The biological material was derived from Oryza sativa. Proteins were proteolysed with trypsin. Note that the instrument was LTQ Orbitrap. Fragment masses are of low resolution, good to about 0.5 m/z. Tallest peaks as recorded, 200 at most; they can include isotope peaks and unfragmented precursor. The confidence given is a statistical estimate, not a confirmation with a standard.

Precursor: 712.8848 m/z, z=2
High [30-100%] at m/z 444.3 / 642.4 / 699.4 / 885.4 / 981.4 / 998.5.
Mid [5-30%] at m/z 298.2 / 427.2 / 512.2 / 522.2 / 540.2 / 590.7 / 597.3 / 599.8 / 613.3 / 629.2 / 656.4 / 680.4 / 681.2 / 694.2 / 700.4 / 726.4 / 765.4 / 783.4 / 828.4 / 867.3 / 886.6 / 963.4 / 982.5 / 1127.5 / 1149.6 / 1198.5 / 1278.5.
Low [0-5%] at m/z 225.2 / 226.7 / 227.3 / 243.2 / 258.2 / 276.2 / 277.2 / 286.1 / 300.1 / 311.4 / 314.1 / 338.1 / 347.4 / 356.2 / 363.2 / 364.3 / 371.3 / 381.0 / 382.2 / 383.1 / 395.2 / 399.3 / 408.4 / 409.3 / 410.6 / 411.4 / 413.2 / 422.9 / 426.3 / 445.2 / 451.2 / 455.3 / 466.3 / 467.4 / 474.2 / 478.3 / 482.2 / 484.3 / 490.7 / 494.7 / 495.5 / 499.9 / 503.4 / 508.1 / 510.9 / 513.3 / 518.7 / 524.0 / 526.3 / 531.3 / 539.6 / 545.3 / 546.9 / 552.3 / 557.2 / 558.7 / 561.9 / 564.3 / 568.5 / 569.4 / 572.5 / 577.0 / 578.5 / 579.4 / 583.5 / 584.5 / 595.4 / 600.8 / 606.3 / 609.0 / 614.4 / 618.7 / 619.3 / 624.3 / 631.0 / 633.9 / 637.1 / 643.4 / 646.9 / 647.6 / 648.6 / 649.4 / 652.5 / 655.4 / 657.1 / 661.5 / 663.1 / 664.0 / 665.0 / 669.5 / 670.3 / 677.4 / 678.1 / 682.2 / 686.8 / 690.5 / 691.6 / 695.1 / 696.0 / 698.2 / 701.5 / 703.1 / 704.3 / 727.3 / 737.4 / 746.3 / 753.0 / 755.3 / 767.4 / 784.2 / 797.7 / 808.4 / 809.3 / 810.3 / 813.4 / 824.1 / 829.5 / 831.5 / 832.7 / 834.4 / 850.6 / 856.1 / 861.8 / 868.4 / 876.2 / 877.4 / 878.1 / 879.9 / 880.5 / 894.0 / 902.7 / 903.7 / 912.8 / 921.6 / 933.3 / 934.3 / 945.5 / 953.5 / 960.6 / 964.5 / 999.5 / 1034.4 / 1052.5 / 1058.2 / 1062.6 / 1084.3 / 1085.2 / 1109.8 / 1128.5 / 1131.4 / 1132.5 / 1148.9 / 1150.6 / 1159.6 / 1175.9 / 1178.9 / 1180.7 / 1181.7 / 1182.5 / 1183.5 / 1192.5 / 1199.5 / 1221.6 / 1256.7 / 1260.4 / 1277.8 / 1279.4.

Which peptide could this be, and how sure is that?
{"LLAELGEGPTPAEK": "99%"}

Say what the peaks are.
* 276.2 = y2
* 298.2 = b3
* 399.3 = a4
* 409.3 = b4-H2O
* 427.2 = b4
* 444.3 = y4
* 445.2 = y4 isotope
* 512.2 = a5
* 540.2 = b5
* 569.4 = a6
* 579.4 = b6-H2O
* 590.7 = y12-H2O 2+
* 597.3 = b6
* 599.8 = y12 2+
* 624.3 = y6-H2O
* 642.4 = y6
* 643.4 = y6 isotope
* 681.2 = y7-H2O
* 682.2 = y7-H2O isotope
* 699.4 = y7
* 700.4 = y7 isotope
* 726.4 = b7
* 727.3 = b7 isotope
* 765.4 = b8-H2O
* 783.4 = b8
* 784.2 = b8 isotope
* 810.3 = y8-H2O
* 828.4 = y8
* 829.5 = y8 isotope
* 867.3 = y9-H2O
* 885.4 = y9
* 886.6 = y9 isotope
* 953.5 = a10
* 963.4 = b10-H2O
* 964.5 = b10-H2O isotope
* 981.4 = b10
* 982.5 = b10 isotope
* 998.5 = y10
* 999.5 = y10 isotope
* 1127.5 = y11
* 1128.5 = y11 isotope
* 1149.6 = b12
* 1150.6 = b12 isotope
* 1198.5 = y12
* 1199.5 = y12 isotope
* 1278.5 = b13
* 1279.4 = b13 isotope

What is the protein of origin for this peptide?
Eukaryotic translation initiation factor 5B (OsJ_19759, B9FJ04), residues 329 to 342 (other genes whose proteins hold it: 2).

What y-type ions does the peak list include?
y2, y4, y6, y7, y8, y9, y10, y11 and y12.